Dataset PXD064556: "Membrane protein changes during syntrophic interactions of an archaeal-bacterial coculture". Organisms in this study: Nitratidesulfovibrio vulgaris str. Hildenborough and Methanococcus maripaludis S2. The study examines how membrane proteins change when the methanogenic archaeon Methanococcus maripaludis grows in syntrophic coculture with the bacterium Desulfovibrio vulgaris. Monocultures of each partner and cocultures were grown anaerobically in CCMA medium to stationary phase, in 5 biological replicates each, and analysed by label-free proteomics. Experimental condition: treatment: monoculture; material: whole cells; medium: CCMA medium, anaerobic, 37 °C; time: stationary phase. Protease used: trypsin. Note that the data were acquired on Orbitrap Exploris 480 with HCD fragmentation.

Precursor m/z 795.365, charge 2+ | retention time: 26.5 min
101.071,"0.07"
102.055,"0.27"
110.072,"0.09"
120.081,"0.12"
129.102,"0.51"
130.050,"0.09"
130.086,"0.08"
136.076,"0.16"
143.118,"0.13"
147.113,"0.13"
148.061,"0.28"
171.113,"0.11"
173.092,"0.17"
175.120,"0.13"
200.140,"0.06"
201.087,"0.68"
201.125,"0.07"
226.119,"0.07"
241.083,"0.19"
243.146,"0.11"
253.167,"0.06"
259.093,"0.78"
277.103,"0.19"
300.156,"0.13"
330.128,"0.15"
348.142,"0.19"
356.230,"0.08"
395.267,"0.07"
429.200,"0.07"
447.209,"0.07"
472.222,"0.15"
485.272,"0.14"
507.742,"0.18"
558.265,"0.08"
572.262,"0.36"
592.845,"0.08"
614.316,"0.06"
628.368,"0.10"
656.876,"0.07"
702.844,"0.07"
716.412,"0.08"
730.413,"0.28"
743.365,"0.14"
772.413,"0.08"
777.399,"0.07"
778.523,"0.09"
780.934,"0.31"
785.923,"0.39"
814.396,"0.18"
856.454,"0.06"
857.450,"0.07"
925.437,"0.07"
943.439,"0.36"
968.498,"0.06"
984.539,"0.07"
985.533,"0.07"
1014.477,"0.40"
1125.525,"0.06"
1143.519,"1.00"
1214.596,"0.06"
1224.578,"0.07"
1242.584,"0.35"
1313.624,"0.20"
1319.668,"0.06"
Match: NKIEEEAEAEVAEE
Estimated probability: 0.98
Runners-up: none close
Modifications: none; Cleavages seen: 12 of 13; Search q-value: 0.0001; Protein: Small ribosomal subunit protein eS24 (rps24e, P61193); Position in protein: 89-102; Precursor neutral mass: 1588.715 Da
Interpreted peaks: E immonium (102.055), y1-H2O (130.050), internal VA-CO (143.118), y1 (148.061), internal VA (171.113), internal EA-CO (173.092), internal EA (201.087), b2-NH3 (226.119), b2 (243.146), y2-H2O (259.093), y2 (277.103), internal AEV (300.156), y3-H2O (330.128), y3 (348.142), b3 (356.230), y4-H2O (429.200), y4 (447.209), b8 2+ (472.222), b4 (485.272), b9 2+ (507.742), b10 2+ (572.262), b5 (614.316), b6 (743.365), b7 (814.396), b8 (943.439), b9 (1014.477), b10 (1143.519), a11 (1214.596), b11-H2O (1224.578), b11 (1242.584), b12 (1313.624)